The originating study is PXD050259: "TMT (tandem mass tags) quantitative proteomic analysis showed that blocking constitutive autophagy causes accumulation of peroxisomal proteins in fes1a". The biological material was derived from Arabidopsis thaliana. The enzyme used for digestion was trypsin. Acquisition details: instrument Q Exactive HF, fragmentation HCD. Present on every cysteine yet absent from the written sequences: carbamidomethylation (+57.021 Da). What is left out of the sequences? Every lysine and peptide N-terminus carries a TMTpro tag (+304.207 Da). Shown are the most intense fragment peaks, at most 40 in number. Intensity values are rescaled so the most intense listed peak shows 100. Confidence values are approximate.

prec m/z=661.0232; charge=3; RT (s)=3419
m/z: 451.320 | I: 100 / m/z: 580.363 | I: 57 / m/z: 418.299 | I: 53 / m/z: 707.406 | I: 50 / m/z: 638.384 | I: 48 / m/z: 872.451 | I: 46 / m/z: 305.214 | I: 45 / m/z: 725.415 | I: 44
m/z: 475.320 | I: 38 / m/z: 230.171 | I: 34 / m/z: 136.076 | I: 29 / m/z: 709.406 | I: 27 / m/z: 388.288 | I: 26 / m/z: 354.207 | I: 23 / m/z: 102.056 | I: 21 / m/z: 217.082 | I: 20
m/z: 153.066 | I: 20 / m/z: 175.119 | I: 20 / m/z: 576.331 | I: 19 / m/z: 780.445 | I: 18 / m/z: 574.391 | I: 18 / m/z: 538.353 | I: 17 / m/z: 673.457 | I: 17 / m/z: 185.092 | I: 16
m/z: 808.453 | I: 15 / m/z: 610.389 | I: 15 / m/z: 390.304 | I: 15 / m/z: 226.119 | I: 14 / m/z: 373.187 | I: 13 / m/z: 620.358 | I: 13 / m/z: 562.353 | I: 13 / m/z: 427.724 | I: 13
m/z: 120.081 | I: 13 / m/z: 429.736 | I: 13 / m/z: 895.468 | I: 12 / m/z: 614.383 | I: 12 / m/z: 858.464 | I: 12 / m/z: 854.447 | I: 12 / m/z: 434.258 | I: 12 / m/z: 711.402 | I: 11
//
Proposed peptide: IGYSM(+15.99)ITDAEEK
Assignment confidence: confident, 99%
Modified residues: oxidation on M5; Molecular formula: C74[13C]14H143N15[15N]4O29S; Precursor error: +5.4 ppm; Intensity explained: 67%; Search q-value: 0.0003; Residues whose order the peaks leave open: I6-T7
Peak annotations:
mz,ion
102.056,Imm-E
136.076,Imm-Y
217.082,TD internal
305.214,whole tag
390.304,a1
418.299,b1
451.320,y1
475.320,b2
562.353,y2-H2O
580.363,y2
610.389,a3
638.384,b3
707.406,b4-H2O
709.406,y3
725.415,b4
780.445,y4
808.453,b5-CH4SO
854.447,b5-H2O
872.451,b5
895.468,y5